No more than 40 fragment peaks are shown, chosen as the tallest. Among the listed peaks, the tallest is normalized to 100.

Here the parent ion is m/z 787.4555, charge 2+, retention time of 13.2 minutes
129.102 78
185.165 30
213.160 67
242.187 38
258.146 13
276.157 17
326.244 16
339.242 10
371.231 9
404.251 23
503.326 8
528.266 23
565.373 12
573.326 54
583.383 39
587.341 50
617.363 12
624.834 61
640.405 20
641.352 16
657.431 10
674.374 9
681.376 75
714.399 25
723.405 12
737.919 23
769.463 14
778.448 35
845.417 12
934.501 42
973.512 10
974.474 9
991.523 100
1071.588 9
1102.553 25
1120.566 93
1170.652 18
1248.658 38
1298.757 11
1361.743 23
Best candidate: VLLKEGPGYNVKEK
Probability: 0.99
Mods: none; Error: +5.7 ppm; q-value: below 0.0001
Annotated peaks: {"129.102": "y1-H2O", "185.165": "a2", "213.160": "b2", "242.187": "internal LK", "258.146": "y2-H2O", "276.157": "y2", "326.244": "b3", "371.231": "internal LKE", "404.251": "y3", "565.373": "b5-H2O", "583.383": "b5", "617.363": "y5", "624.834": "y11(2+)", "640.405": "b6", "681.376": "y12(2+)", "714.399": "b13(2+)", "737.919": "y13(2+)", "778.448": "p-H2O(2+)", "934.501": "y8", "973.512": "y9-H2O", "991.523": "y9", "1071.588": "b10", "1102.553": "y10-H2O", "1120.566": "y10", "1170.652": "b11", "1248.658": "y11", "1298.757": "b12", "1361.743": "y12"}

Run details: The study covers Nitratidesulfovibrio vulgaris str. Hildenborough and Methanococcus maripaludis S2. Conditions of this sample: treatment: monoculture; material: whole cells; medium: CCMA medium, anaerobic, 37 °C; time: stationary phase. The peptides result from digestion with trypsin. Instrument and fragmentation method: Orbitrap Exploris 480, HCD.